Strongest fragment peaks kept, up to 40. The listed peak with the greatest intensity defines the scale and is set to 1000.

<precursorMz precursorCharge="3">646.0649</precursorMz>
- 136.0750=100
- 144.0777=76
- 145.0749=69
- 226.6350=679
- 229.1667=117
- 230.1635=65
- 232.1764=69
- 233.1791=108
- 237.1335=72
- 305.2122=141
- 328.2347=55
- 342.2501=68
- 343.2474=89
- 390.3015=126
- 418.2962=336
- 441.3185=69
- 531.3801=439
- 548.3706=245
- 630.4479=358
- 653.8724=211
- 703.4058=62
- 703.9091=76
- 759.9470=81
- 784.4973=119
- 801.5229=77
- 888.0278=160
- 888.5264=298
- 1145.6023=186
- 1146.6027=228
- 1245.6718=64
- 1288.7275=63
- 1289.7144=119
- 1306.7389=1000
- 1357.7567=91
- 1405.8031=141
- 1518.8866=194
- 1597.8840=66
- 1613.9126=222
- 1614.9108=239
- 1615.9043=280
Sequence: (+304.21)-ILVPSTGYPRPK(+304.21)
Confidence: 90%
Other possibilities: none
Mass error: -3.8 ppm
Explained intensity: 54%
Bonds covered: 5 of 11
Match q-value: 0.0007
Source protein: Titin (Ttn, A2ASS6)
Order not shown by the fragments: P4-Y8, P9-R10, P11-K12
Explained peaks: y2 = 548.3706, y4 = 801.5229, y9 = 1306.7389, y9++ = 653.8724, y10 = 1405.8031, y10++ = 703.4058, y11 = 1518.8866, y11++ = 759.9470, b1 = 418.2962, b2 = 531.3801, b3 = 630.4479, y4-NH3 = 784.4973, y9-H2O = 1288.7275, y9-NH3 = 1289.7144, a1 = 390.3015, Y immonium = 136.0750, whole tag = 305.2122, y10++ isotope = 703.9091

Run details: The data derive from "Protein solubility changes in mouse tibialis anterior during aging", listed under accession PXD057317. This sample is of Mus musculus origin. Tissue fractions run on short SDS gels, in-gel trypsin digestion, 18-plex TMT labelling, pooled, basic pH reverse-phase HPLC fractionation, nano C18 LC-MS/MS (90 min) on Orbitrap Exploris 480, data-dependent HCD. Recorded for this sample: material: tibialis anterior muscle; fraction: 42. The protein sample was treated with trypsin for digestion. Acquired on Orbitrap Exploris 480 with HCD.